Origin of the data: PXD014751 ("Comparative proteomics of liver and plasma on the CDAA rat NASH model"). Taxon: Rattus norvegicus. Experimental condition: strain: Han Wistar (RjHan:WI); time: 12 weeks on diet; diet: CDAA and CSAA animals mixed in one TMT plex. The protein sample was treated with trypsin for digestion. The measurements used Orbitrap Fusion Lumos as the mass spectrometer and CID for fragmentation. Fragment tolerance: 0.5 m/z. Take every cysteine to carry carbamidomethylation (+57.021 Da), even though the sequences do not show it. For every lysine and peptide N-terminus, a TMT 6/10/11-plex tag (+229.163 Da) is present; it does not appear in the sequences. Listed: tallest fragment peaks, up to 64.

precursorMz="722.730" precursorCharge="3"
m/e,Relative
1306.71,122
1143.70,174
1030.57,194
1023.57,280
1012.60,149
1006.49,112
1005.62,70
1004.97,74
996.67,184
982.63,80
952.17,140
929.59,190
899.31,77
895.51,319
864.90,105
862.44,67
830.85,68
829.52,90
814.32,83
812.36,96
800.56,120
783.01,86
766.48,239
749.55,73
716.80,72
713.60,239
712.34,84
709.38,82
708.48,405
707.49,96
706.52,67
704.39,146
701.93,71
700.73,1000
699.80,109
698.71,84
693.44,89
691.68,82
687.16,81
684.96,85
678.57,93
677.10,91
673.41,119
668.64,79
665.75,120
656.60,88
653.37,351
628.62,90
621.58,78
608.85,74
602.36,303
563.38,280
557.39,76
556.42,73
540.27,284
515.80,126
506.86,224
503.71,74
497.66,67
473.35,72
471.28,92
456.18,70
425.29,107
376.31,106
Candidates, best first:
1) IQMPTETLQELLDLHR (confidence 99%)
Modified residues: only the fixed ones
Elemental formula: C92[13C]4H161N24[15N]O29S
Calculated monoisotopic mass: 2165.1717 Da
Share of listed intensity explained: 52%
Backbone bonds with an ion: 13 of 15
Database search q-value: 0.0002
Annotation: 425.29 y3, 471.28 b2, 540.27 y4, 563.38 b8-18(2+), 602.36 b3, 608.85 y15(3+), 653.37 y5, 700.73 b10(2+), 716.80 parent-18(3+), 766.48 y6, 783.01 y13(2+), 800.56 b5, 814.32 b12(2+), 862.44 b13-18(2+), 895.51 y7, 929.59 b6, 996.67 b15(2+), 1005.62 y8-18, 1012.60 b7-18, 1023.57 y8, 1030.57 b7, 1143.70 b8